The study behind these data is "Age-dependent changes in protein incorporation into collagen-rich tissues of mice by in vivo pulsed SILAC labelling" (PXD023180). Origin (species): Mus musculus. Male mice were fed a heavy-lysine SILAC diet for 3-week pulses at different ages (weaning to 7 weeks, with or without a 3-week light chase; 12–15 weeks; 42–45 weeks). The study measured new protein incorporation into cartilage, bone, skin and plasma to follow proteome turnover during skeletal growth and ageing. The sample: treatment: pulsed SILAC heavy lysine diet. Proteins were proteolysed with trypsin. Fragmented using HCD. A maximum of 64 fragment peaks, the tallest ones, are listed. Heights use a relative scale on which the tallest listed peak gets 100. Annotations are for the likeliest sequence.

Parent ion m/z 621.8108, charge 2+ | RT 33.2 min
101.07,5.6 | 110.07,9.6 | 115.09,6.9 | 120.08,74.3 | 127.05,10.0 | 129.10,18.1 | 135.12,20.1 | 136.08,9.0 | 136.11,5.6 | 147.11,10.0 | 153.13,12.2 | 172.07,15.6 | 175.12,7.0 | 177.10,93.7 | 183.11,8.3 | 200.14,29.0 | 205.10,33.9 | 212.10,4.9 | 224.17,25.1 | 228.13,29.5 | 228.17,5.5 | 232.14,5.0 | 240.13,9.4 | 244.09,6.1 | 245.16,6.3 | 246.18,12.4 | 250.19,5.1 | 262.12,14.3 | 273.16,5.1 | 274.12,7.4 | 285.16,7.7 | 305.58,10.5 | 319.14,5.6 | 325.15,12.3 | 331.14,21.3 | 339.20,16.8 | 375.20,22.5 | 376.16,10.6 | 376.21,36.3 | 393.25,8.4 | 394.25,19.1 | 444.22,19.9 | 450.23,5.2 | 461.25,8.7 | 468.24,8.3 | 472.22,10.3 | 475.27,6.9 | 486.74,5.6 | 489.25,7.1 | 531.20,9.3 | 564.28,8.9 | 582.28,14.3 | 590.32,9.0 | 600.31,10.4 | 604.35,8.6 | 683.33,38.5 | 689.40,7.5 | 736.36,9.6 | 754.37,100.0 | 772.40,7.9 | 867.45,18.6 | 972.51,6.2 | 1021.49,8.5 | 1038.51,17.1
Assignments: 153.13 = y1 +K(+6.02), 224.17 = y2 +A, 339.20 = y3 +D, 468.24 = y4 +E, 582.28 = y5 +N, 683.33 = y6 +T, 754.37 = y7 +A, 867.45 = y8 +I, 1038.51 = y10 +GN, 205.10 = b2 +GF, 262.12 = b3 +G, 376.16 = b4 +N, 489.25 = b5 +I, 135.12 = y1-H2O, 136.11 = y1-NH3, 450.23 = y4-H2O, 736.36 = y7-H2O, 1021.49 = y10-NH3, 472.22 = b5-NH3, 177.10 = a2, 461.25 = a5, 172.07 = int GN, 200.14 = int NI-CO, 228.13 = int NI, 244.09 = int NE, 285.16 = int GNI, 319.14 = int FGN, 120.08 = imm F
Assignment: GFGNIATNEDAK(+6.02)
Posterior probability: 0.90
Competing matches: none
Molecular formula: C46[13C]6H81N15O20; Monoisotopic mass: 1241.5984 Da; Matched intensity: 63%; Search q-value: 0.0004; From protein: Fibrinogen beta chain (Fgb, Q8K0E8); Position in protein: 292-303; Residues whose order the peaks leave open: G1-F2